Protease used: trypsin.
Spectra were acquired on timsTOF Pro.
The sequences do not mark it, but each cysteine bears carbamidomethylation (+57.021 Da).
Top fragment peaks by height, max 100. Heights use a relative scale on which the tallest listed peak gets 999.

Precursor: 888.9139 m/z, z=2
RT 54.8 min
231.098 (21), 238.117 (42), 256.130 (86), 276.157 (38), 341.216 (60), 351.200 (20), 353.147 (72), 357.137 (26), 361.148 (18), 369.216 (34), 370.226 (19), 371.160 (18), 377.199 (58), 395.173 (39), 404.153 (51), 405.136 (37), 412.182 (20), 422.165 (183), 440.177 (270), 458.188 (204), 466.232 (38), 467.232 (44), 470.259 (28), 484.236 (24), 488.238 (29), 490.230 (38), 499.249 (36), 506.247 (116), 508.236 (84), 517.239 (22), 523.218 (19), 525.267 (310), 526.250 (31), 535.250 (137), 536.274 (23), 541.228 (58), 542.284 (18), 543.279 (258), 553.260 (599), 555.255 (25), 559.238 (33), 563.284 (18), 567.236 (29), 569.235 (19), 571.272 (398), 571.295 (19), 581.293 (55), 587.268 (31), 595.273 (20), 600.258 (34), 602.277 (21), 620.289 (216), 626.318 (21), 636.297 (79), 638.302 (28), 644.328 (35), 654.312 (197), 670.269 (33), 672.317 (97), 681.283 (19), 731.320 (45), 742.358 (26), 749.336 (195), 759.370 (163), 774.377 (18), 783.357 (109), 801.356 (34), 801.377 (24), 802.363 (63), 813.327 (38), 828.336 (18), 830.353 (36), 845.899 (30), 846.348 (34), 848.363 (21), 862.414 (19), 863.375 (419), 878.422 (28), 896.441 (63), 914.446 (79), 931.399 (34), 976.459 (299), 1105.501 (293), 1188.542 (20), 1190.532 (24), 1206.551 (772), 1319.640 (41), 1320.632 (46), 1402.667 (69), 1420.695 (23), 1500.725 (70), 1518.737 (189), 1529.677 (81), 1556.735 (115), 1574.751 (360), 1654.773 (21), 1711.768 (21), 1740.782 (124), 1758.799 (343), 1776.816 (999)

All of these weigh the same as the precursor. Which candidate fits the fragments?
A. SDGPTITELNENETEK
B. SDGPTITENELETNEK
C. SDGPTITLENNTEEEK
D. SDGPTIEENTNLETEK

Answer: A
Matched b and y ions per candidate: 20 for A, 16 for B, 15 for C and 11 for D.

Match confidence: 99%
Ion assignments:
231.098  int TE
238.117  int GPT-H2O
256.130  int GPT
276.157  y2
357.137  b4
369.216  int GPTI
377.199  y3
440.177  b5-H2O
458.188  b5
488.238  y4-H2O
506.247  y4
542.284  int PTITE
543.279  a6
553.260  y9++
571.272  b6
595.273  y10-NH3++
602.277  y5-H2O
620.289  y5
644.328  a7
654.312  b7-H2O
672.317  b7
731.320  y6-H2O
749.336  y6
759.370  y13++
783.357  b8-H2O
801.356  b8
846.348  y7-NH3
863.375  y7
896.441  b9-H2O
914.446  b9
976.459  y8
1105.501  y9
1188.542  y10-H2O
1206.551  y10
1319.640  y11
1320.632  y11 isotope
1402.667  y12-H2O
1420.695  y12
1500.725  y13-NH3
1556.735  y14-H2O
1574.751  y14
1776.816  precursor